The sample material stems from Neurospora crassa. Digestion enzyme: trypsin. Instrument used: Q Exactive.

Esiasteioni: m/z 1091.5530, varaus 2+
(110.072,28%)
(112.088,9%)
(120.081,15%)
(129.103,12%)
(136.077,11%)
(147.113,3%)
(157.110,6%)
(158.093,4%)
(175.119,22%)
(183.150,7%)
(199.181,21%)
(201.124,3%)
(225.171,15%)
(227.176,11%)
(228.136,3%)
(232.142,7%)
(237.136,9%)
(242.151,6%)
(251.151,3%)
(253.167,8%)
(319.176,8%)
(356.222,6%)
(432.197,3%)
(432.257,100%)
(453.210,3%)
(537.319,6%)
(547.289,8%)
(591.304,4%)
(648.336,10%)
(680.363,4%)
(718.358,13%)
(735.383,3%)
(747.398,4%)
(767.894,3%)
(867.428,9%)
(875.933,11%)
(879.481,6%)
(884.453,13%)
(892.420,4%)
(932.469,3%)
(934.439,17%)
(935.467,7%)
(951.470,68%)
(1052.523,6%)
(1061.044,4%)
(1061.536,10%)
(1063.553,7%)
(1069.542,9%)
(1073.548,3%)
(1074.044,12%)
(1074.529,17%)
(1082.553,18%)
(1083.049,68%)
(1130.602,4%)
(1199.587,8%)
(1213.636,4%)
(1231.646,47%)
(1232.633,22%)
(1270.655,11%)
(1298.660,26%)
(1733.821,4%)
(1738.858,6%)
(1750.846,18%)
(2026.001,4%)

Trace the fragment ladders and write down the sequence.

The precursor m/z of 1091.5530 at charge 2+ translates to a neutral mass of 2181.091 Da.

Reading from the C-terminal end, the y series starts at water plus a proton (19.018):
y1 175.119: +156.101 = R
y2 232.142: +57.023 = G
y3 319.176: +87.034 = S
y4 432.257: +113.081 = L/I
y5 547.289: +115.032 = D
y6 648.336: +101.047 = T
y7 747.398: +99.062 = V
y8 884.453: +137.055 = H
y10 1130.602: +246.149 = a gap consistent with F + V
y11 1231.646: +101.044 = T
y ion 2026.001: +794.355 = an open gap
Spacing between the final y ion and MH+: 156.10 = R

b ladder, read from the N-terminal end, beginning with a proton (1.007):
b ion 951.470: +950.463 = an open gap
b ion 1052.523: +101.053 = T
b ion 1199.587: +147.064 = F
b ion 1298.660: +99.073 = V
b ion 1750.846: +452.186 = an open gap

Combined: R<794.355>TFVHVTDLSGR. These steps give only the mass of each gap. Any L could be I.

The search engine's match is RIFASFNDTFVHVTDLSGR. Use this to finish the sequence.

The gap of 794.355 is IFASFND, calculated 794.360.
The whole peptide comes to 2181.097 Da, against 2181.091 measured.

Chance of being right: 0.99
Ions assigned: y1+ = 175.119 | y2+ = 232.142 | y3+ = 319.176 | y4+ = 432.257 | y5+ = 547.289 | y6+ = 648.336 | y7+ = 747.398 | y8+ = 884.453 | y10+ = 1130.602 | y11+ = 1231.646 | y18+ = 2026.001 | b8+ = 951.470 | b9+ = 1052.523 | b10+ = 1199.587 | b11+ = 1298.660 | b12++ = 718.358 | b13++ = 767.894 | b15+ = 1750.846 | b15++ = 875.933 | b16++ = 932.469 | y1-H2O+ = 157.110 | y1-NH3+ = 158.093 | y8-NH3+ = 867.428 | y11-H2O+ = 1213.636 | b2-NH3+ = 253.167 | b8-NH3+ = 934.439 | b15-NH3+ = 1733.821 | a11+ = 1270.655 | precursor-H2O++ = 1082.553 | precursor-NH3++ = 1083.049 | int VT = 201.124 | int VH = 237.136 | int HVTD = 453.210 | Imm-H = 110.072 | Imm-R-NH3 = 112.088 | Imm-F = 120.081